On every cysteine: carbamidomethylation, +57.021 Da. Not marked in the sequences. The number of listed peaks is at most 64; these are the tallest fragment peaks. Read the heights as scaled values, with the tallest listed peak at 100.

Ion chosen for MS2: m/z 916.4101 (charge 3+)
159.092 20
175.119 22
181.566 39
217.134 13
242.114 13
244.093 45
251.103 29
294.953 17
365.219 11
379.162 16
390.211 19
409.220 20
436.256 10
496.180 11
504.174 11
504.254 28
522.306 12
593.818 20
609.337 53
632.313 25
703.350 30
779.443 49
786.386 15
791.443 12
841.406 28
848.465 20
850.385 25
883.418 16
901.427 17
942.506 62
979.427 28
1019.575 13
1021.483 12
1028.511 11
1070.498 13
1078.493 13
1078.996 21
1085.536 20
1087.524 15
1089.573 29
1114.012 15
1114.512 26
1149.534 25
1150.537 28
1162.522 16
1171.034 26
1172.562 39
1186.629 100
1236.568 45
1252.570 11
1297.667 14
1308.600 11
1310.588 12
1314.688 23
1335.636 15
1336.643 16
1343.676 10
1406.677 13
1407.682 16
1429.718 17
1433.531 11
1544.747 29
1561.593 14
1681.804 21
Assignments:
y1 +R: 175.12
y3 +FS: 409.22
y4 +L: 522.31
y5 +S: 609.34
y6 +K(ac): 779.44
y7 +Y: 942.51
y8 +F: 1089.57
y9 +P: 1186.63
y9(2+): 593.82
y10 +Q: 1314.69
y11 +D: 1429.72
y12 +D: 1544.75
y13 +H: 1681.80
y13(2+): 841.41
y17(2+): 1078.49
y18(2+) +A: 1114.01
y19(2+) +N: 1171.03
y20(2+) +Y: 1252.57
b3 +GAD: 244.09
b13: 1433.53
b14 +Q: 1561.59
y10-NH3: 1297.67
y19-NH3(2+): 1162.52
b5-NH3: 504.17
int. HDDQ: 496.18
y17(2+) iso1: 1079.00
y18(2+) iso1: 1114.51
Putative peptide: GADYNADDLMHDDQPFYK(ac)SLFSR - 99%
PTMs: acetylation on K18
Matched intensity: 50%
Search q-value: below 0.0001
From protein: Low-affinity glucose transporter HXT1 (HXT1, P32465)

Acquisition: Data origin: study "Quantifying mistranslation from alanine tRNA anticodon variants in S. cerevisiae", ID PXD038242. This sample is of Saccharomyces cerevisiae origin. Sample details: material: cells; medium: medium lacking leucine and uracil. Digestion enzyme: trypsin. The peptide ions were fragmented by HCD; the mass spectrometer was Orbitrap Eclipse.